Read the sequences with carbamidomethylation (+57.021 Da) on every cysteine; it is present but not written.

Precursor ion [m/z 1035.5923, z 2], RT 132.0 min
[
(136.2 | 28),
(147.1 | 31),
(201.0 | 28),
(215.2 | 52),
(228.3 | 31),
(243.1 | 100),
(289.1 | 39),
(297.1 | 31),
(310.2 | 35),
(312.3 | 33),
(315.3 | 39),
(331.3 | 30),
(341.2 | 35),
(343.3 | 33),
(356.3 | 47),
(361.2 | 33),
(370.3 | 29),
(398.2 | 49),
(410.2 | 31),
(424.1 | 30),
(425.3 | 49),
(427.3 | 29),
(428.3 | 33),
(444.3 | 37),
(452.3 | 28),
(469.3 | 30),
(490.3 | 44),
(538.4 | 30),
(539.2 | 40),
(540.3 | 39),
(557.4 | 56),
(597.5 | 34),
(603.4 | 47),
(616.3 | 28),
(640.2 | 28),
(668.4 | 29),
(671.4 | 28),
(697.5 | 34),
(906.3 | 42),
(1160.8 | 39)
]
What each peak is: 147.1 (y1) | 215.2 (a2) | 243.1 (b2) | 356.3 (b3) | 361.2 (y3) | 452.3 (b4-H2O) | 490.3 (y4) | 539.2 (b5-H2O) | 557.4 (b5) | 603.4 (y5)
Top candidate: ELLNSLLQGGDTLILELTK (confidence 0.90)
Monoisotopic mass: 2069.1620 Da; Bond coverage: 7 of 18; Observed mass: 2069.170 Da

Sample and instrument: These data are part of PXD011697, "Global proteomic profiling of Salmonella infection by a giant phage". Origin (species): Salmonella phage SPN3US. Recorded for this sample: material: cells; medium: M9CA medium with glucose. Protein cleavage by trypsin. Acquisition was done on Orbitrap Fusion Lumos. Expect fragment mass errors of up to 0.5 m/z.